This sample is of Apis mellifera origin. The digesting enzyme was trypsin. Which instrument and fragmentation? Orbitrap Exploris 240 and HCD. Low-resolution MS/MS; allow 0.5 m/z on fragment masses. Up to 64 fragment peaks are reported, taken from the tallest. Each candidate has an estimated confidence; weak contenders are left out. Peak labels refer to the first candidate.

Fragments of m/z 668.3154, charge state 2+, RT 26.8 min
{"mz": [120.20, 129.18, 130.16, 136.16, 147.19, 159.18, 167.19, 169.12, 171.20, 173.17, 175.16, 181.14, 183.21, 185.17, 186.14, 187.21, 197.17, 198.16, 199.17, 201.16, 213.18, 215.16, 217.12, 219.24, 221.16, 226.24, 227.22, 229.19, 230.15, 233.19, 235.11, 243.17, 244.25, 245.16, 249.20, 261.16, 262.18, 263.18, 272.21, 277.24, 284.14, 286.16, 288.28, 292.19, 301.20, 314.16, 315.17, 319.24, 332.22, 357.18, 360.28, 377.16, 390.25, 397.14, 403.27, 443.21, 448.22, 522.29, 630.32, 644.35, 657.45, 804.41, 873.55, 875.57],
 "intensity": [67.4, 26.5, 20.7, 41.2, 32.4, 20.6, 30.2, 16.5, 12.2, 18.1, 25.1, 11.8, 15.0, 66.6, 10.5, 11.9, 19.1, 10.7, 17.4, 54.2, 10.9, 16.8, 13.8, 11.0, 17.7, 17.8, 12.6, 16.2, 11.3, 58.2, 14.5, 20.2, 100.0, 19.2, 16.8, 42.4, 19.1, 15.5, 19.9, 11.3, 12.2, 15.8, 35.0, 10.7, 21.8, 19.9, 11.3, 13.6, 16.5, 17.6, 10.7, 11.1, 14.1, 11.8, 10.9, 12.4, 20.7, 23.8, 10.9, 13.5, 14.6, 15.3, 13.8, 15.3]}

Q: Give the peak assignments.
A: 147.19 y1 +K, 244.25 y2 +P, 357.18 y3 +I, 657.45 y6 +GNE, 804.41 y7 +F, 875.57 y8 +A, 261.16 b2 +EM, 332.22 b3 +A, 129.18 y1-H2O, 226.24 y2-H2O, 243.17 b2-H2O, 314.16 b3-H2O, 443.21 b4-H2O, 233.19 a2, 120.20 Imm-F

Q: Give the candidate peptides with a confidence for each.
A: {"EMAEAFGNEIPK": "99%"}

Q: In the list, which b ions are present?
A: b2 and b3.

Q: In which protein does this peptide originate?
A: AP-2 complex subunit alpha (411147, A0A7M7R6R9), residues 141 to 152.